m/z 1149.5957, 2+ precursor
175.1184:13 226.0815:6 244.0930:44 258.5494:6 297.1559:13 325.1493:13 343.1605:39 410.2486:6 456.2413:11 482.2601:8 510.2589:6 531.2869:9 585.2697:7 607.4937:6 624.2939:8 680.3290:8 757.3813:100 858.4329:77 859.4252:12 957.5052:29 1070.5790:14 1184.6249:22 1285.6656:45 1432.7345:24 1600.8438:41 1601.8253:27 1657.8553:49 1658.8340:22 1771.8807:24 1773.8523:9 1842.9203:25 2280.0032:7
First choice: ENVLANGPAFTNLVTPENLER [99%]
Formula: C100H160N28O34
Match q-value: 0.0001
Protein: Cholesterol oxidase (ASPBRDRAFT_204420, A0A1L9URA2)
Residues: 1196-1216
Species: Aspergillus brasiliensis
Peaks accounted for:
ion	m/z
y1	175.1184
y4	531.2869
y6	757.3813
y7	858.4329
y8	957.5052
y9	1070.5790
y10	1184.6249
y11	1285.6656
y12	1432.7345
y14	1600.8438
y15	1657.8553
y16	1771.8807
y17	1842.9203
b2	244.0930
b3	343.1605
b4	456.2413
b2-18	226.0815
b3-18	325.1493
b5-17	510.2589
b6-17	624.2939
b7-18	680.3290

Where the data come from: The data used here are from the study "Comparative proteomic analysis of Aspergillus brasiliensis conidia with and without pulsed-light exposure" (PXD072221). organism=Aspergillus brasiliensis CBS 101740. Sample conditions: strain: CBS 101740; material: conidia; treatment: pulsed light; dose: 1.24 J/cm2. The peptides come from proteins digested with trypsin. Measurements were performed with Q Exactive HF as the instrument.